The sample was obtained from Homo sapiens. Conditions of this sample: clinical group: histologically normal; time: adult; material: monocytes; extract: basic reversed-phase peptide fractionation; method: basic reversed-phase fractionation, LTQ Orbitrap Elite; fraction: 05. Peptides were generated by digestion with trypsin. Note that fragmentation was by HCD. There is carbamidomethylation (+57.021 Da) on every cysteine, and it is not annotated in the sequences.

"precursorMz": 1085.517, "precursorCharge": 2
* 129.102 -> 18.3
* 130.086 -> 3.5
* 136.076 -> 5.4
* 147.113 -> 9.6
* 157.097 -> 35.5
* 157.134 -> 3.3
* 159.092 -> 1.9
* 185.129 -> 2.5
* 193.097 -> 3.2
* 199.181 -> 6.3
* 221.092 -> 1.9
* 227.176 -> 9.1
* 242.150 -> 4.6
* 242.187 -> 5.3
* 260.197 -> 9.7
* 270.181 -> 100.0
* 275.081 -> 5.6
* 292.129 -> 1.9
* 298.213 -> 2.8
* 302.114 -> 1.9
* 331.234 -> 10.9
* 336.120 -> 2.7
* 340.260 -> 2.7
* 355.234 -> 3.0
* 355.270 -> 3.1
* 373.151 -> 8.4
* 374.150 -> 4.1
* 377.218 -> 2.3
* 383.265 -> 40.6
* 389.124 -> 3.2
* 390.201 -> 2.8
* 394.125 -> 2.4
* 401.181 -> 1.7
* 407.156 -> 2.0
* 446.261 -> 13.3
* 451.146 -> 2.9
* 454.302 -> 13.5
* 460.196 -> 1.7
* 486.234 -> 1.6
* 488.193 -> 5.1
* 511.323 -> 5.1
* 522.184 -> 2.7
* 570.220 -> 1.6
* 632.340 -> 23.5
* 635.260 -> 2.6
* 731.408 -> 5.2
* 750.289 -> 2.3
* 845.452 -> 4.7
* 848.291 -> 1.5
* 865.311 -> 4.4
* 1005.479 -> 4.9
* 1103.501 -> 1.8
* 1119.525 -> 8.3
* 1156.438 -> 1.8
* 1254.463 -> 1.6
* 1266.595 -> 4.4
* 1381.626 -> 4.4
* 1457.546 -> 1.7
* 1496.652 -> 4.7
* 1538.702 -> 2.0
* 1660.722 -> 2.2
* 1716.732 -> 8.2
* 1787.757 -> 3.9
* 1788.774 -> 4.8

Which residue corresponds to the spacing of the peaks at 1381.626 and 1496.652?
The observed gap, 115.026, agrees with the residue mass of aspartate (D), 115.027.

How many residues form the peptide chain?
Residues: 18.

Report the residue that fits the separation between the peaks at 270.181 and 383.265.
Here the gap is 113.084, a match for leucine or isoleucine (L/I) with its residue mass of 113.084.

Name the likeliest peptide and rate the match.
  [+43.0058]-LLLAGYDDFNCNVWDALK - 99%

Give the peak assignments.
147.113  y1+ +K
260.197  y2+ +L
331.234  y3+ +A
446.261  y4+ +D
632.340  y5+ +W
731.408  y6+ +V
845.452  y7+ +N
1005.479  y8+ +C
1119.525  y9+ +N
1266.595  y10+ +F
1381.626  y11+ +D
1496.652  y12+ +D
1716.732  y14+ +GY
1787.757  y15+ +A
157.097  b1+ +[+43.0058]-L
270.181  b2+ +L
383.265  b3+ +L
454.302  b4+ +A
511.323  b5+ +G
1538.702  b13+
130.086  y1-NH3+
129.102  a1+
242.187  a2+
355.270  a3+
157.134  internal LA-CO
185.129  internal LA
193.097  internal GY-CO
199.181  internal LL-CO
221.092  internal GY
227.176  internal LL
242.150  internal LAG
275.081  internal NC
292.129  internal AGY
298.213  internal LLA
302.114  internal WD
336.120  internal GYD
355.234  internal LLAG
373.151  internal WDA
374.150  internal CNV
389.124  internal NCN
394.125  internal YDD
401.181  internal VWD
407.156  internal AGYD
451.146  internal GYDD
486.234  internal WDAL
488.193  internal NCNV
136.076  imm(Y)
159.092  imm(W)
1788.774  y15+ 13C

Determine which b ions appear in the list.
b1, b2, b3, b4, b5 and b13.

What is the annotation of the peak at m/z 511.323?
The peak at m/z 511.323 is the ion b5+, which here means the first 5 residues (LLLAG), charge 1+.

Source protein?
Guanine nucleotide-binding protein G(I)/G(S)/G(T) subunit beta-1 (GNB1, P62873), residues 284 to 301.